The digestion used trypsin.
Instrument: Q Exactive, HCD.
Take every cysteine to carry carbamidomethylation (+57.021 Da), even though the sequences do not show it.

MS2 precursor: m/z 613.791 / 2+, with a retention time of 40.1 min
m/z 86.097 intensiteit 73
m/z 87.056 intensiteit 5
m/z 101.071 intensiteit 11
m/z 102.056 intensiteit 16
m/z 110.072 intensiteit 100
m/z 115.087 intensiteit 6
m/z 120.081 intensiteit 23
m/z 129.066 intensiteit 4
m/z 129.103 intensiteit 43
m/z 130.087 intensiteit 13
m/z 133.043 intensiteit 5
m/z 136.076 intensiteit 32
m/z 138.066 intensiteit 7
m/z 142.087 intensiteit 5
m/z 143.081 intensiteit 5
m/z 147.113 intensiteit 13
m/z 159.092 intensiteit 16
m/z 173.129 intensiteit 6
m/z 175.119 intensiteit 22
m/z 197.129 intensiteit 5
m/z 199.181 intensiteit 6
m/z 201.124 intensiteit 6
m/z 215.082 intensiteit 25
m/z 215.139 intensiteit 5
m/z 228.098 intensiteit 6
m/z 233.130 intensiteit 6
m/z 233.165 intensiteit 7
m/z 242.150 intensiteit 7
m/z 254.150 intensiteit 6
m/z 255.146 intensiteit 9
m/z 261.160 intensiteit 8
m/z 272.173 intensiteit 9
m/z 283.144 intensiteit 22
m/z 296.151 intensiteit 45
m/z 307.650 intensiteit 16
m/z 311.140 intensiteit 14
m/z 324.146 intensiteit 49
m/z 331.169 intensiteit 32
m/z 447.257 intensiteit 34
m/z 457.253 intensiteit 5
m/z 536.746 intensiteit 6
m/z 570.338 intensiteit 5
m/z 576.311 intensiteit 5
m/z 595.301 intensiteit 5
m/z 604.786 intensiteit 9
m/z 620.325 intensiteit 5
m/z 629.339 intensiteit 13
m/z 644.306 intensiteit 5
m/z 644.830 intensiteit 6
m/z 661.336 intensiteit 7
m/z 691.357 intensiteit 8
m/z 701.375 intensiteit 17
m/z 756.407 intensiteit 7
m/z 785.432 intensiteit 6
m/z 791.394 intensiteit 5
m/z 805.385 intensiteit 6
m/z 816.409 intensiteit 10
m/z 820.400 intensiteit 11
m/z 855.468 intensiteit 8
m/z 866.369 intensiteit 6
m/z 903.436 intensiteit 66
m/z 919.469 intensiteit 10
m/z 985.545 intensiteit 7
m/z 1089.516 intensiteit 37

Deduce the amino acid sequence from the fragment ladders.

Converting the precursor at m/z 613.791 (2+) to neutral mass gives 1225.567 Da.

With water plus a proton (19.018) as the starting point, the y ladder from the C-terminus reads:
y1 175.119: +156.101 = R
y2 272.173: +97.054 = P
y4 457.253: +185.080 = possibly A + N, or G + Q (order not shown)
y5 570.338: +113.085 = L/I
y6 701.375: +131.037 = M
y7 816.409: +115.034 = D
y8 903.436: +87.027 = S
y9 1089.516: +186.080 = W
Last y -> MH+ (whole peptide): 137.06 = H

Together the steps give HWSDML[gap 185.080]PR, with each open stretch written as its mass. Mass does not tell L from I, so L stands for either.

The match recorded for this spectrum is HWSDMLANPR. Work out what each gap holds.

AN accounts for the 185.080 gap (calc. 185.080).
Whole peptide: calculated 1225.566 Da, measured 1225.567.

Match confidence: 99%
Ions assigned: [(175.12, "y1"), (272.17, "y2"), (457.25, "y4"), (570.34, "y5"), (701.38, "y6"), (816.41, "y7"), (903.44, "y8"), (1089.52, "y9"), (324.15, "b2"), (255.15, "y2-NH3"), (536.75, "y9-NH3 2+"), (296.15, "a2"), (604.79, "precursor-H2O 2+"), (86.10, "immonium L/I"), (87.06, "immonium N"), (110.07, "immonium H"), (159.09, "immonium W")]